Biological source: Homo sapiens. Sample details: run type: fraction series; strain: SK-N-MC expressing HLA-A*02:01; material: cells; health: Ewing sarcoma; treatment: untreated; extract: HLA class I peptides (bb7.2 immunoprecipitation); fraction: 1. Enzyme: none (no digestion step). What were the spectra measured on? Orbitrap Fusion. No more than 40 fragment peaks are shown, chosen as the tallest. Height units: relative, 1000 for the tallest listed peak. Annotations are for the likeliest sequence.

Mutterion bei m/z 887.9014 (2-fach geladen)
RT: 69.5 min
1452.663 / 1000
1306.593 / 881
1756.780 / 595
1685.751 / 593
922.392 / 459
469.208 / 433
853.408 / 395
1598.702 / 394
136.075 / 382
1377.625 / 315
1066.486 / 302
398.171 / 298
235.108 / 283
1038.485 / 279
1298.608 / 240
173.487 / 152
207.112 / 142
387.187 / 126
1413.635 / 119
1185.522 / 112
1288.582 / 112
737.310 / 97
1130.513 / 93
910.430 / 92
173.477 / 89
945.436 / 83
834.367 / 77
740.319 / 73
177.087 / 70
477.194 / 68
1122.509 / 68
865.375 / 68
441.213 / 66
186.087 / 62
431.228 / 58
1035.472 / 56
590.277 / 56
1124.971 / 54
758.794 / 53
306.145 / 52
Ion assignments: 136.08 is immonium Y, 177.09 is y2, 186.09 is int(GQ), 207.11 is a2, 235.11 is b2, 306.15 is int(AYA), 398.17 is b3, 441.21 is a4, 469.21 is b4, 477.19 is y5, 590.28 is y6, 737.31 is y7, 740.32 is b7, 853.41 is b8, 865.38 is y9, 910.43 is b9, 922.39 is y10, 1035.47 is y11, 1038.49 is b11, 1122.51 is y12, 1185.52 is b12, 1288.58 is y14-H2O, 1298.61 is b13, 1306.59 is y14, 1377.63 is y15, 1413.64 is b14, 1598.70 is b16, 1685.75 is b17
Likeliest peptide: YAYAPSSLGGAM[Oxidation]IDGQSA
Conf.: 99%
Calculated mass: 1773.7880 Da | Precursor mass error: +0.2 ppm | Explained intensity: 70% | Cleavages seen: 13 of 17 | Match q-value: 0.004 | Observed mass: 1773.788 Da | Order not fixed by the main ion series: Y1-A2, P5-S6, G10-A11, G15-Q16